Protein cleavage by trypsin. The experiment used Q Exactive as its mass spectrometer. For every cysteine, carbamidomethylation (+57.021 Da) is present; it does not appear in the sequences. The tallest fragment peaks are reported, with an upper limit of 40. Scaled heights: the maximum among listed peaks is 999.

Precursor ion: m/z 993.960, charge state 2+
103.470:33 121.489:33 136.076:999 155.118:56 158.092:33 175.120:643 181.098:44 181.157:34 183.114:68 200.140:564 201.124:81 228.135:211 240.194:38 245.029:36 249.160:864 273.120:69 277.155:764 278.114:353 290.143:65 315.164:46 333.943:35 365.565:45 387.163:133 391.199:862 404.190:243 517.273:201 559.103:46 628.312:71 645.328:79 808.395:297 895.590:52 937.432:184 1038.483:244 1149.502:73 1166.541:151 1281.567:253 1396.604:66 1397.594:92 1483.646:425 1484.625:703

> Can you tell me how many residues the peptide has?
The peptide has 16 residues.

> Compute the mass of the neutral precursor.
1985.905 Da, from (m/z − 1.00728) × 2.

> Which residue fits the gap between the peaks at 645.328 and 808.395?
The two peaks differ by 163.067; this matches tyrosine (Y), residue mass 163.063.

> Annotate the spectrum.
136.08  immonium Y
158.09  y1-NH3
175.12  y1
183.11  internal-IS-H2O
200.14  internal-NI-CO
201.12  internal-IS
228.14  internal-NI
249.16  a2
273.12  y2-NH3
277.16  b2
278.11  internal-YN
290.14  y2
315.16  internal-NIS
387.16  y3-NH3
391.20  b3
404.19  y3
517.27  y4
628.31  y5-NH3
645.33  y5
808.40  y6
937.43  y7
1038.48  y8
1149.50  y9-NH3
1166.54  y9
1281.57  y10
1396.60  y11
1483.65  y12

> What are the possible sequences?
LYNISDDQTEYQINDR
Conf.: high, 99%
Could also be: n/a